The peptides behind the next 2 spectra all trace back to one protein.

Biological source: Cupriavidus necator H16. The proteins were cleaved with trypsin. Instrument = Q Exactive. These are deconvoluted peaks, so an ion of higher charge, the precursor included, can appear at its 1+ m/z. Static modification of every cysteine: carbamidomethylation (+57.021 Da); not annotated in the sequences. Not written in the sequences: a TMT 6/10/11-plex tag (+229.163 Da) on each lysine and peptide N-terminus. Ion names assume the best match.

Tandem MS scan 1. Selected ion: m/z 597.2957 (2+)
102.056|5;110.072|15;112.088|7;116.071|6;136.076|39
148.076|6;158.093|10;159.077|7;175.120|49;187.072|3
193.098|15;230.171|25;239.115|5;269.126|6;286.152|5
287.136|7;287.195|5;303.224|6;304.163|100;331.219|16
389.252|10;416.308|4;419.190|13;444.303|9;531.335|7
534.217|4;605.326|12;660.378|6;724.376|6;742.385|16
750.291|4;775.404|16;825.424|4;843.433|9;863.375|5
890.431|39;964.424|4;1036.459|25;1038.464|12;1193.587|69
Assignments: 175.120 is y1 +R, 304.163 is y2 +E, 419.190 is y3 +D, 534.217 is y4 +D, 750.291 is y6 +SE, 863.375 is y7 +I, 331.219 is b1 +T, 444.303 is b2 +I, 531.335 is b3 +S, 660.378 is b4 +E, 775.404 is b5 +D, 890.431 is b6 +D, 158.093 is y1-NH3, 286.152 is y2-H2O, 287.136 is y2-NH3, 303.224 is a1, 416.308 is a2, 1193.587 is parent, 102.056 is immonium E, 112.088 is immonium R-NH3, 230.171 is whole tag
Best candidate: TISEDDER
Chance of being right: 0.99

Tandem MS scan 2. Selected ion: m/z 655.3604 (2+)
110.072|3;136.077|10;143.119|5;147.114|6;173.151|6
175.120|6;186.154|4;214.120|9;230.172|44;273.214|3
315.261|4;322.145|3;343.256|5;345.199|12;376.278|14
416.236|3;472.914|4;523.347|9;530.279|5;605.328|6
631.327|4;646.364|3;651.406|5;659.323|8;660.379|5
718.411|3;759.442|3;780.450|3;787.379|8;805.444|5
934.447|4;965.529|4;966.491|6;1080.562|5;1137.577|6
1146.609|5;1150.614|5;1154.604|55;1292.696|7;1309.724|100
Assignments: 376.278 is y1 +K, 523.347 is y2 +F, 651.406 is y3 +Q, 780.450 is y4 +E, 965.529 is y6 +AN, 345.199 is b1 +D, 416.236 is b2 +A, 530.279 is b3 +N, 659.323 is b4 +E, 787.379 is b5 +Q, 934.447 is b6 +F, 631.327 is a4, 646.364 is parent-H2O²⁺, 1309.724 is parent, 230.172 is whole tag
Best candidate: DANEQFK
Chance of being right: 0.99

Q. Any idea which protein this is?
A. Ribosome-recycling factor (frr, Q0KA19).

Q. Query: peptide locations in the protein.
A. DANEQFK (135-141), TISEDDER (148-155).

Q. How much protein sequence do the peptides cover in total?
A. Residues covered: 15; residues in the protein: 186; coverage: 8%.